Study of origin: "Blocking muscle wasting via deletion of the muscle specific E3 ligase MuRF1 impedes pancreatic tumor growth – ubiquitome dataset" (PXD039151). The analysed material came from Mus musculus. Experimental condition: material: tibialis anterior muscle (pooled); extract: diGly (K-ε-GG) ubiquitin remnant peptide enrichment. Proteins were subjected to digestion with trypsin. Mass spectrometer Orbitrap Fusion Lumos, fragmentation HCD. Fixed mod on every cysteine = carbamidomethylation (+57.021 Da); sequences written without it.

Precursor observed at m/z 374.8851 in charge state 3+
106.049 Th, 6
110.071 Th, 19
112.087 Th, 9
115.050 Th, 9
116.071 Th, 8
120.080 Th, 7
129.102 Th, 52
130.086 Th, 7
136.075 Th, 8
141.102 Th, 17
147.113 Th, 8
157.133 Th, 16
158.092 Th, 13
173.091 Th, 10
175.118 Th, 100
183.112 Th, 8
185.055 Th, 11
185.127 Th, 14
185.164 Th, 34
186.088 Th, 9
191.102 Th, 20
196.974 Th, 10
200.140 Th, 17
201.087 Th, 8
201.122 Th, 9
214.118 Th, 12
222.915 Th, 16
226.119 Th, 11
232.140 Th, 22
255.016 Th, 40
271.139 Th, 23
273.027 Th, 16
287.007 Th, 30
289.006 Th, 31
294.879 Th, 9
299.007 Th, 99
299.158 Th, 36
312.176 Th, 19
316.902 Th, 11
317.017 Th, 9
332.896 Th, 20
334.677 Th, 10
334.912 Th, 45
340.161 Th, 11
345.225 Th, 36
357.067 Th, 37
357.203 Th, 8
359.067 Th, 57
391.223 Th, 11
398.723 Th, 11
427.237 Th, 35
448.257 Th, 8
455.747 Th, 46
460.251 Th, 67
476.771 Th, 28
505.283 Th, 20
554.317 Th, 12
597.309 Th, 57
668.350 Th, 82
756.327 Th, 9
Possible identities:
#1 IVK[GG]AHGLDR [0.99]
Modified residues: a diglycine remnant of ubiquitin on K3
Precursor mass error: +2.6 ppm
Intensity explained: 35%
Cleavages seen: 6 of 8
Observed mass: 1121.633 Da
Order not shown by the fragments: G6-D8
Peak assignments: 175.118 -> y1, 460.251 -> y4, 597.309 -> y5, 299.158 -> y5^2+, 668.350 -> y6, 334.677 -> y6^2+, 455.747 -> y7^2+, 505.283 -> y8^2+, 158.092 -> y1-NH3, 185.164 -> a2, 110.071 -> immonium H, 112.087 -> immonium R-NH3